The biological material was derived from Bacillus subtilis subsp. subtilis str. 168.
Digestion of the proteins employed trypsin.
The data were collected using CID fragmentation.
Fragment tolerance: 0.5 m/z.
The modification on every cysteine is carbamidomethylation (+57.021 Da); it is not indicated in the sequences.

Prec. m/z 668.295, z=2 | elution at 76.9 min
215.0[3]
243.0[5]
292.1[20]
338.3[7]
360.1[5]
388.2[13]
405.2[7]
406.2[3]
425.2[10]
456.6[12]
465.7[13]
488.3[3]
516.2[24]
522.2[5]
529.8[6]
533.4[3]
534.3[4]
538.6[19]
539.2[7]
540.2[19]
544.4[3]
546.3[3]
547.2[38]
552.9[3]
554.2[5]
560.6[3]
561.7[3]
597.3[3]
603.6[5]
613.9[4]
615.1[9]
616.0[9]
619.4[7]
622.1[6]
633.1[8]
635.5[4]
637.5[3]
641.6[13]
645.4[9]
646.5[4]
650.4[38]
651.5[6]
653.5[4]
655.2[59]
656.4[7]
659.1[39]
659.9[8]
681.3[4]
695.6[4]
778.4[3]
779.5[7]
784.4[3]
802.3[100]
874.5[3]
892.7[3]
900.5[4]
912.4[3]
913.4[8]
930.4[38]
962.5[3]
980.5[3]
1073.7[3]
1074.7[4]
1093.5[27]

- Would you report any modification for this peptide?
  None to report.

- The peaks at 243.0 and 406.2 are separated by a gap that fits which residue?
  Subtraction gives 163.2, which matches the residue mass of tyrosine (Y) (163.1).

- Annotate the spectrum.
  243.0 -> b2, 338.3 -> y2, 388.2 -> b3-H2O, 406.2 -> b3, 425.2 -> y3, 456.6 -> y7-H2O++, 465.7 -> y7++, 516.2 -> b4-H2O, 522.2 -> y4-H2O, 534.3 -> b4, 540.2 -> y4, 547.2 -> y8++, 655.2 -> y5, 656.4 -> y5 13C, 659.1 -> precursor-H2O++, 681.3 -> b5, 778.4 -> b6-H2O, 784.4 -> y6-H2O, 802.3 -> y6, 912.4 -> y7-H2O, 913.4 -> y7-NH3, 930.4 -> y7, 980.5 -> b8-H2O, 1093.5 -> y8

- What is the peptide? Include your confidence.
  1. ELYQFDDSYR (0.99)

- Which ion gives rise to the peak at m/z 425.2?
  The ion y3 accounts for m/z 425.2: the last 3 residues (SYR), charge 1+.

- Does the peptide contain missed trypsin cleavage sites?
  Missed cleavages: none.

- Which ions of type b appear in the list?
  b2, b3, b4 and b5.

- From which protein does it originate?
  Putative peptidyl-prolyl cis-trans isomerase YacD (yacD, P37566), residues 149 to 158.